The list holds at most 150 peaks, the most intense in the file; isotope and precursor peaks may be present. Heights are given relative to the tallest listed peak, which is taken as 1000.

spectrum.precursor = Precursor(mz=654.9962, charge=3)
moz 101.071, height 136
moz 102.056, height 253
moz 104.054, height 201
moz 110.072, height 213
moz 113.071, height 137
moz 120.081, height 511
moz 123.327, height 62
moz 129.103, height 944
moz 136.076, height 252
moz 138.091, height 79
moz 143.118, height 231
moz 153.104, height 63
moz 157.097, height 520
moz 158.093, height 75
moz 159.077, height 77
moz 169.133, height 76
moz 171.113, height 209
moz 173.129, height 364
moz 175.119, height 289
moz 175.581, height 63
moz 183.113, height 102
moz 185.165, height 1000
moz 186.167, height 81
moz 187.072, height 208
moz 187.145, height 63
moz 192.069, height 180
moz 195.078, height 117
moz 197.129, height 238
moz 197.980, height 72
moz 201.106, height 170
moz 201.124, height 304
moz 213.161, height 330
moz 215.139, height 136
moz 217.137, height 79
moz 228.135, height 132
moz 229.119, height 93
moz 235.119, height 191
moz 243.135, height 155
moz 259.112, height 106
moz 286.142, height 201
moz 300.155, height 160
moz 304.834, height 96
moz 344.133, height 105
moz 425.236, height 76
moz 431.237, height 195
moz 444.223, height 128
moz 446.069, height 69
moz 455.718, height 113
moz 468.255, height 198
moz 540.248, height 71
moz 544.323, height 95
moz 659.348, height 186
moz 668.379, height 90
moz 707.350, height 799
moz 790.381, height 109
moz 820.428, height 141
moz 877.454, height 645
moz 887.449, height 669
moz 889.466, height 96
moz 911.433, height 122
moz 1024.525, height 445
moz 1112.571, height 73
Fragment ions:
175.119: y1
431.237: y4
544.323: y5
659.348: y6
790.381: y7
887.449: y8
444.223: y8++
158.093: y1-NH3
101.071: imm. Q
104.054: imm. M
Potential peptides:
1. MDKTISVIGMPMDLGQAR: 90%
Formula: C82H143N23O26S3; Calculated mass: 1961.9737 Da; Intensity explained: 16%; Cleavages seen: 6 of 17; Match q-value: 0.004; Species: Bacillus subtilis; Stretches of unproven order: M1-M10, G15-A17

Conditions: Source species: Bacillus subtilis subsp. subtilis str. 168. Recorded for this sample: strain: 168. The digest was prepared with trypsin. Analysis was carried out on Q Exactive.